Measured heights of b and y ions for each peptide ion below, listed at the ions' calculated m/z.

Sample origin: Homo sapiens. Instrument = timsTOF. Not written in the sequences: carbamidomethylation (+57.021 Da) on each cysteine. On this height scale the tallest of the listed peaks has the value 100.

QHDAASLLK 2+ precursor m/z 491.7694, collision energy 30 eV
1) 260.1969 (32) "y2"
2) 266.1248 (43) "b2"
3) 373.2809 (68) "y3"
4) 381.1517 (39) "b3"
5) 452.1888 (74) "b4"
6) 460.3130 (44) "y4"
7) 523.2260 (36) "b5"
8) 531.3501 (37) "y5"
9) 602.3872 (64) "y6"
10) 610.2580 (63) "b6"
11) 717.4141 (100) "y7"
12) 723.3420 (43) "b7"
13) 836.4261 (20) "b8"
14) 854.4730 (28) "y8"

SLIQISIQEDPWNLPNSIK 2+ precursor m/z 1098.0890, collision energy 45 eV
1) 314.2074 (44) "b3"
2) 347.2289 (22) "y3"
3) 442.2660 (52) "b4"
4) 461.2718 (35) "y4"
5) 555.3501 (52) "b5"
6) 558.3246 (77) "y5"
7) 642.3821 (23) "b6"
8) 671.4086 (100) "y6"
9) 755.4662 (61) "b7"
10) 785.4516 (36) "y7"
11) 883.5247 (87) "b8"
12) 1012.5673 (52) "b9"
13) 1068.5836 (63) "y9"
14) 1127.5942 (17) "b10"
15) 1183.6106 (26) "y10"
16) 1224.6471 (17) "b11"
17) 1312.6532 (21) "y11"
18) 1440.7118 (26) "y12"
19) 1524.7693 (11) "b13"
20) 1553.7958 (23) "y13"
21) 1637.8534 (26) "b14"
22) 1640.8279 (13) "y14"

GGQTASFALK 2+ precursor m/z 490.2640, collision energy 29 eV
1) 243.1088 (54) "b3"
2) 260.1969 (50) "y2"
3) 331.2340 (42) "y3"
4) 344.1565 (28) "b4"
5) 415.1936 (38) "b5"
6) 478.3024 (34) "y4"
7) 565.3344 (29) "y5"
8) 636.3715 (82) "y6"
9) 737.4192 (38) "y7"
10) 833.4152 (100) "b9"
11) 865.4778 (73) "y8"

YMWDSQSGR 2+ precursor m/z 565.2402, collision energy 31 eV
1) 295.1111 (12) "b2"
2) 319.1725 (29) "y3"
3) 447.2310 (7) "y4"
4) 481.1904 (12) "b3"
5) 534.2631 (31) "y5"
6) 596.2173 (16) "b4"
7) 649.2900 (64) "y6"
8) 683.2494 (4) "b5"
9) 835.3693 (100) "y7"
10) 966.4098 (9) "y8"

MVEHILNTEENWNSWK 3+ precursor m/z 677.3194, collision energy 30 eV
1) 417.6983 (100) "y6^2"
2) 420.2242 (85) "y3"
3) 469.7419 (49) "b8^2"
4) 497.2177 (22) "b4"
5) 534.2631 (39) "b9^2"
6) 534.2671 (16) "y4"
7) 597.2647 (57) "y9^2"
8) 610.3018 (24) "b5"
9) 655.8059 (50) "b11^2"
10) 720.3464 (54) "y5"
11) 723.3858 (55) "b6"
12) 834.3893 (64) "y6"
13) 837.4287 (55) "b7"
14) 849.3831 (58) "b14^2"
15) 938.4764 (46) "b8"
16) 949.9552 (43) "y15^2"
17) 963.4319 (37) "y7"
18) 1067.5190 (31) "b9"
19) 1092.4745 (18) "y8"
20) 1307.5651 (31) "y10"

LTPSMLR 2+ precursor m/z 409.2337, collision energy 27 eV
1) 215.1390 (32) "b2"
2) 288.2030 (23) "y2"
3) 419.2435 (38) "y3"
4) 506.2755 (52) "y4"
5) 530.2643 (15) "b5"
6) 603.3283 (100) "y5"
7) 704.3760 (37) "y6"

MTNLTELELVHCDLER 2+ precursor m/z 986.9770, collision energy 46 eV
1) 347.1384 (44) "b3"
2) 417.2456 (40) "y3"
3) 460.2224 (51) "b4"
4) 532.2725 (75) "y4"
5) 561.2701 (75) "b5"
6) 690.3127 (41) "b6"
7) 803.3968 (55) "b7"
8) 829.3621 (100) "y6"
9) 928.4305 (67) "y7"
10) 932.4393 (70) "b8"
11) 1041.5146 (68) "y8"
12) 1045.5234 (60) "b9"
13) 1144.5918 (41) "b10"
14) 1170.5571 (79) "y9"
15) 1283.6412 (87) "y10"
16) 1412.6838 (32) "y11"
17) 1513.7316 (33) "y12"

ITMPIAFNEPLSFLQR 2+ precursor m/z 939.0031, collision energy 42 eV
1) 303.1775 (36) "y2"
2) 416.2616 (74) "y3"
3) 556.3163 (63) "b5"
4) 563.3300 (54) "y4"
5) 627.3535 (90) "b6"
6) 650.3621 (37) "y5"
7) 763.4461 (57) "y6"
8) 774.4219 (28) "b7"
9) 860.4988 (81) "y7"
10) 888.4648 (22) "b8"
11) 989.5414 (78) "y8"
12) 1017.5074 (27) "b9"
13) 1103.5844 (100) "y9"
14) 1227.6442 (31) "b11"
15) 1250.6528 (53) "y10"
16) 1321.6899 (30) "y11"
17) 1531.8268 (34) "y13"

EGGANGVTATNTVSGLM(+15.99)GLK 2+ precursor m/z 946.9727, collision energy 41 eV
1) 464.2537 (84) "y4"
2) 585.2627 (65) "b7"
3) 634.3593 (48) "y6"
4) 721.3913 (73) "y7"
5) 757.3475 (74) "b9"
6) 820.4597 (42) "y8"
7) 1136.5980 (33) "y11"
8) 1207.6351 (100) "y12"
9) 1308.6827 (65) "y13"
10) 1407.7512 (44) "y14"

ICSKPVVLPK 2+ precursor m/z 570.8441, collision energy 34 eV
1) 244.1656 (41) "y2"
2) 274.1220 (26) "b2"
3) 357.2496 (7) "y3"
4) 361.1540 (16) "b3"
5) 456.3181 (22) "y4"
6) 489.2490 (25) "b4"
7) 555.3865 (19) "y5"
8) 652.4392 (100) "y6"
9) 685.3702 (30) "b6"
10) 780.5342 (12) "y7"
11) 784.4386 (41) "b7"
12) 867.5662 (23) "y8"
13) 897.5226 (18) "b8"
14) 1027.5969 (12) "y9"

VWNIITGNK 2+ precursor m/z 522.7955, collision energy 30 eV
1) 286.1550 (100) "b2"
2) 318.1772 (29) "y3"
3) 400.1979 (26) "b3"
4) 419.2249 (36) "y4"
5) 513.2820 (22) "b4"
6) 532.3090 (12) "y5"
7) 645.3930 (26) "y6"
8) 759.4359 (79) "y7"
9) 945.5153 (17) "y8"